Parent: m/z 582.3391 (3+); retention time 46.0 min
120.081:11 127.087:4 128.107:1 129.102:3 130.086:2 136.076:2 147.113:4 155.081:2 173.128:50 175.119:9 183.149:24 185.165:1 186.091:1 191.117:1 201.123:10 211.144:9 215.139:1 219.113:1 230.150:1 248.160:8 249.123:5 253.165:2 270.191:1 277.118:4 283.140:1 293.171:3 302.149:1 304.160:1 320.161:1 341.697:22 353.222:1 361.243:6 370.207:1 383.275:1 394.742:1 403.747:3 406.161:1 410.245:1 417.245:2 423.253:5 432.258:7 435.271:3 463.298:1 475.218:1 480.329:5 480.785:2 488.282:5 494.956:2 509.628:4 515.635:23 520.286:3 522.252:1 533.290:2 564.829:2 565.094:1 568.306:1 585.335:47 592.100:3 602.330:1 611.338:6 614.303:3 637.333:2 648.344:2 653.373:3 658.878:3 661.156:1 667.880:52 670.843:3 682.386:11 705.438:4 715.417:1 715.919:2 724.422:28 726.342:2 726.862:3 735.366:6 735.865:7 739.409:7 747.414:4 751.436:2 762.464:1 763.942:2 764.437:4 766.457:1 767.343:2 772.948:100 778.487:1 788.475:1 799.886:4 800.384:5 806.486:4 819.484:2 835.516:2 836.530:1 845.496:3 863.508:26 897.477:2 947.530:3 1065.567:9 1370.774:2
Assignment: SLPILRPAGTGPPALER
Confidence: near certain, 99%
Lower-ranked matches: n/a
Modifications: none; Formula: C78H133N23O22; Error: -2.3 ppm; Explained intensity: 69%; Protein: Pleckstrin homology domain-containing family G member 5 (PLEKHG5, O94827); Protein positions: 168-184; Measured neutral mass: 1743.995 Da; Order not shown by the fragments: S1-L2, P7-A8, G9-T10
Fragment ions: int. GP-CO = 127.087, int. GP = 155.081, a2 = 173.128, y1 = 175.119, int. LP-CO = 183.149, b2 = 201.123, int. LP = 211.144, int. LR = 270.191, y5++ = 293.171, y2 = 304.160, y6++ = 341.697, y7++ = 370.207, int. ILR = 383.275, y3 = 417.245, int. PILR = 480.329, y4 = 488.282, y15+++ = 515.635, y11++ = 533.290, y5-NH3 = 568.306, y5 = 585.335, y12-H2O++ = 602.330, y12++ = 611.338, y13-H2O++ = 658.878, y13++ = 667.880, y6 = 682.386, y14-H2O++ = 715.417, y14-H2O++ iso1 = 715.919, y14++ = 724.422, y7 = 739.409, y15-H2O++ = 763.942, y15-NH3++ = 764.437, y15++ = 772.948, y9 = 897.477, y11 = 1065.567

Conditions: Biological source: Homo sapiens. The fragmentation method was HCD.